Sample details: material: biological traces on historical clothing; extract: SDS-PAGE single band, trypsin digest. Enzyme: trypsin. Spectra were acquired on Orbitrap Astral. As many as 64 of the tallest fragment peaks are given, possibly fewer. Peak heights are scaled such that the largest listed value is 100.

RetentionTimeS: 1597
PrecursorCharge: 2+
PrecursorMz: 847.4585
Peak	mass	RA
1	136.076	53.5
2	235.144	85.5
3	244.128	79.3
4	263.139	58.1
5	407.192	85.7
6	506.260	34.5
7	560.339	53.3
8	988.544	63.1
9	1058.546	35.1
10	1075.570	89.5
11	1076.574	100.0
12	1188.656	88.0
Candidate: VYSGVLSSGNAVLNSVK
Conf.: fairly confident
Modified residues: none
Formula: C74H124N20O25
Precursor mass error: -1.3 ppm
Explained intensity: 100%
Bonds covered: 6 of 16
Order not fixed by the main ion series: V1-Y2, S3-G4, S8-V12, L13-K17
Fragment assignments: 1076.574: y11+i | 1075.570: y11 | 1188.656: y12 | 407.192: b4 | 235.144: a2 | 244.128: internal-SGV | 988.544: y10 | 263.139: b2 | 136.076: immonium Y | 560.339: y5 | 1058.546: y11-NH3 | 506.260: b5